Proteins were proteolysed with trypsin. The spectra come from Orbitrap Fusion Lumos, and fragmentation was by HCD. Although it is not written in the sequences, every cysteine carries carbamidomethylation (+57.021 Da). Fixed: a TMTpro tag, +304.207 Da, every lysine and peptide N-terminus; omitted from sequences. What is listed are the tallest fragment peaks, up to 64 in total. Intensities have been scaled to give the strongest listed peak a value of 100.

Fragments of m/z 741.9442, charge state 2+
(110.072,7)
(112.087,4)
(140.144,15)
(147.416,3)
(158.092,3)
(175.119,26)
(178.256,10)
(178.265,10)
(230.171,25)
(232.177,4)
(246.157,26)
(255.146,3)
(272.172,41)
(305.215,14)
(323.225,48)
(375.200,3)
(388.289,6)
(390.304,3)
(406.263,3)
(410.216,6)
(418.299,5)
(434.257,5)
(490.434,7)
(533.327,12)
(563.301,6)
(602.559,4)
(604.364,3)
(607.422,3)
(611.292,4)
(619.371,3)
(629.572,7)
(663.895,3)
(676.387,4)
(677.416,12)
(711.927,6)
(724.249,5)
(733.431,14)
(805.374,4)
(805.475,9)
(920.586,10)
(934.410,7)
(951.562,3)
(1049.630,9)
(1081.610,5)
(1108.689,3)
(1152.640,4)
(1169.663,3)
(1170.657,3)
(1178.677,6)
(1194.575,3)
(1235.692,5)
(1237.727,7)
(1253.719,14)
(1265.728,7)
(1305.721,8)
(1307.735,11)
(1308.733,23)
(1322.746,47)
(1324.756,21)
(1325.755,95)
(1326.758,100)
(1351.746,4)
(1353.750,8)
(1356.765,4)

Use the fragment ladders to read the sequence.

The neutral mass of the precursor (m/z 741.9442, 2+) is 1481.874 Da.

Series: y; read from: C-terminus; start: water plus a proton (19.018):
y1 175.119: +156.101 = R
y2 246.157: +71.038 = A
y3 375.200: +129.043 = E
y5 920.586: +545.386 = tentatively K(+304.21) + L/I, order unknown
y6 1049.630: +129.044 = E
Subtract the last y ion from the whole peptide (MH+): 433.25 = E with the terminal +304.21

b series, N-terminal end first, starting from the mass of a proton (1.007):
b1 434.257: +433.250 = E with the terminal +304.21
b2 563.301: +129.044 = E
b3 676.387: +113.086 = L/I
b4 1108.689: +432.302 = K(+304.21)
b5 1237.727: +129.038 = E
Subtract the last b ion from the whole peptide (MH+, less water): 227.14 = tentatively A + R, or L/I + N, or Q + V, order unknown

The peptide EELKEAR is the match, with a theoretical mass of 1481.870 Da. The mass differences alone cannot distinguish L from I.

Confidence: very strong, 98%
Interpreted peaks:
- y1, 175.12
- y2, 246.16
- y3, 375.20
- y5, 920.59
- y6, 1049.63
- b1, 434.26
- b2, 563.30
- b3, 676.39
- b4, 1108.69
- b5, 1237.73
- b5++, 619.37
- y1-NH3, 158.09
- a1, 406.26
- p-NH3++, 733.43
- immonium R-NH3, 112.09
- intact tag, 305.22